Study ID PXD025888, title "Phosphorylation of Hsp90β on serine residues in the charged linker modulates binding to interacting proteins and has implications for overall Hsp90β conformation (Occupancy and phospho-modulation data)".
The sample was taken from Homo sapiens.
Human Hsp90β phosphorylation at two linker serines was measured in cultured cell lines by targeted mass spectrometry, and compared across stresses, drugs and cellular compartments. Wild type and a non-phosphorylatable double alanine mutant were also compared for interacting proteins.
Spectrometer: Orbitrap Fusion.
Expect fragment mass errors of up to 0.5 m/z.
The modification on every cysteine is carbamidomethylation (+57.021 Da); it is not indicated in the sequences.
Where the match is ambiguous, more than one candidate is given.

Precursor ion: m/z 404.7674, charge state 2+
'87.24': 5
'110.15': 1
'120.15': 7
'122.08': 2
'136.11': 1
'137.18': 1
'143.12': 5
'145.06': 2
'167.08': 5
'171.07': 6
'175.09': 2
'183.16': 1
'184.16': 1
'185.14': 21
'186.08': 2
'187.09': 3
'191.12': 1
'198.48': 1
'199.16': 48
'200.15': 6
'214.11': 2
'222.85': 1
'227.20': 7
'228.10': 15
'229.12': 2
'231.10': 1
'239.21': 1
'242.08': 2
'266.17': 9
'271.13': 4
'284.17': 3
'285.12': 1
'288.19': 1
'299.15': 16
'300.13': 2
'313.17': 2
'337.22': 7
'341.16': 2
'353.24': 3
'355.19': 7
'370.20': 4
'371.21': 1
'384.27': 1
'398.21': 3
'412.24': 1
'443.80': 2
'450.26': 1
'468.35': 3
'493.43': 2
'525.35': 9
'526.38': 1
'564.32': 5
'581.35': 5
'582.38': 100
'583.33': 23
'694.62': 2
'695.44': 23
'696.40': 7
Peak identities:
185.14	y(1) +R[Label:13C(6)15N(4)]
355.19	y(3) +AV
468.35	y(4) +L
582.38	y(6) +GG
695.44	y(7) +L
227.20	b(2) +LL
167.08	y(1)-H2O
337.22	y(3)-H2O
564.32	y(6)-H2O
199.16	a(2)
266.17	b(3)-H2O or y(2)-H2O
525.35	y(5) or b(6)
583.33	y(6) iso1
696.40	y(7) iso1
Candidates:
1. LLGGLAVR[Label:13C(6)15N(4)] | near certain
Molecular formula: C30[13C]6H67N7[15N]4O9; Calculated monoisotopic mass: 807.5206 Da; From protein: Small ribosomal subunit protein uS3 (RPS3, P23396); Precursor neutral mass: 807.520 Da